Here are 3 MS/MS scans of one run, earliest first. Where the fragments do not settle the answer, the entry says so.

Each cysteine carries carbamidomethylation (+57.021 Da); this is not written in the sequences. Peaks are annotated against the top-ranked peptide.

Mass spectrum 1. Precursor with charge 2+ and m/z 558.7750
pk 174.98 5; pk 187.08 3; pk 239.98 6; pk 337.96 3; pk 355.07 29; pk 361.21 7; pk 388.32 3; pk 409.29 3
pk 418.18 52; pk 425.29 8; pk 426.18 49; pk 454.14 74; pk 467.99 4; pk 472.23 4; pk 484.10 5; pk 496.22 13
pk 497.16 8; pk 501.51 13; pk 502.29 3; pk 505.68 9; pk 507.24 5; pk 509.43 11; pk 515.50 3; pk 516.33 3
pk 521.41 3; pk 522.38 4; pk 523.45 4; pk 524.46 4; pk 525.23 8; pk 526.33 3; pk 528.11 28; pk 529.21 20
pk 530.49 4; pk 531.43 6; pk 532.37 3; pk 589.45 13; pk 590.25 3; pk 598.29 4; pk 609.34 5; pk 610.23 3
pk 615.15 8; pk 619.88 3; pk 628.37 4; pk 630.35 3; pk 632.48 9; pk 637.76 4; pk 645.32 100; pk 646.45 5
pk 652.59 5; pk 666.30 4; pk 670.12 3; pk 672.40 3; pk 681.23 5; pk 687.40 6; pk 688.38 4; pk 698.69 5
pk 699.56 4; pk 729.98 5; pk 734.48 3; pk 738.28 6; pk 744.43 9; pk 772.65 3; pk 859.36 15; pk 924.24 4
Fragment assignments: b2-18 239.98, b3-18 355.07, y2 361.21, y3 418.18, b4-18 454.14, b4 472.23, y5-17 628.37, y5 645.32, y5 isotope 646.45, b6-18 681.23, b7-18 738.28, y6 744.43, y7 859.36
Match: EQDVVQGWR (0.95)
Backbone bonds with an ion: 5 of 8; Order taken from the database: E1-Q2, V5-Q6, W8-R9

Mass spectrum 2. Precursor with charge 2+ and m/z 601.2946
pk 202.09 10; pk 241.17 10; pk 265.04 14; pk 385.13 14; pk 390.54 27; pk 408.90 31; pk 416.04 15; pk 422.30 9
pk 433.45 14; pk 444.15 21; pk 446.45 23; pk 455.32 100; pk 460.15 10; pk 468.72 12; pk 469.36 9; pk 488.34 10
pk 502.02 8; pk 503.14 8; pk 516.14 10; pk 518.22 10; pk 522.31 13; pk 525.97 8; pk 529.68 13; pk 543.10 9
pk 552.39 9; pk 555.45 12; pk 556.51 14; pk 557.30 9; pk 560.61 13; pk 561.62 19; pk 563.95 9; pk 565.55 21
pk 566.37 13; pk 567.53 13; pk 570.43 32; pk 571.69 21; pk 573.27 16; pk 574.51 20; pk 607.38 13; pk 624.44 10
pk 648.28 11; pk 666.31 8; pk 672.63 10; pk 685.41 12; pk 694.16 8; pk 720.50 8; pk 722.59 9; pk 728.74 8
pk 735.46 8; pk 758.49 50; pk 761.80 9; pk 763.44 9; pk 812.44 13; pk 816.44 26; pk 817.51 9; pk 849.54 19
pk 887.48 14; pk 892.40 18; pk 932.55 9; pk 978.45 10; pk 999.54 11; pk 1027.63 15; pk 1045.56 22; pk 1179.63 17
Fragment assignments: no ion series assigned
Match: no reliable match

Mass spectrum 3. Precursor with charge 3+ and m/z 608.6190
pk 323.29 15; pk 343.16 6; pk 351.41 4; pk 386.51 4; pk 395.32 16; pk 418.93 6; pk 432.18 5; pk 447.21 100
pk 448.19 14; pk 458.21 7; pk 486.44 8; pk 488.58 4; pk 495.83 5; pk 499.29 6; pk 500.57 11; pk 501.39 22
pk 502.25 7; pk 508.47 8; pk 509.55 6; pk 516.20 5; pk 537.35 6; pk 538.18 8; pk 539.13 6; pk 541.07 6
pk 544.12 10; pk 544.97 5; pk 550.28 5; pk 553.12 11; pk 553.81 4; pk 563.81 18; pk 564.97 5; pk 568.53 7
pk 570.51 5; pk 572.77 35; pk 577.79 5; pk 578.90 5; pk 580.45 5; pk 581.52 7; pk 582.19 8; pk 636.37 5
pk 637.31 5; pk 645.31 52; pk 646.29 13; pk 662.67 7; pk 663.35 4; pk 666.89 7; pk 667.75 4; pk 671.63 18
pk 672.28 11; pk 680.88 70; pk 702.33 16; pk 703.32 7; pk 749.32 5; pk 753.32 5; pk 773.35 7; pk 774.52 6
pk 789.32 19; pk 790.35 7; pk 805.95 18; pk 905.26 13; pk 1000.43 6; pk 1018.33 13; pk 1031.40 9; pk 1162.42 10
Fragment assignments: no ion series assigned
Match: not identified

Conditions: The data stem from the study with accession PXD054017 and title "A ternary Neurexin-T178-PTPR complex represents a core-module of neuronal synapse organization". Species in the dataset: Mus musculus and Rattus norvegicus. Recorded for this sample: material: brain membrane fraction; treatment: affinity purification with anti-NRX3; method: Orbitrap Elite, CID top10. Peptides were produced with trypsin as the protease. Fragment tolerance: 0.5 m/z.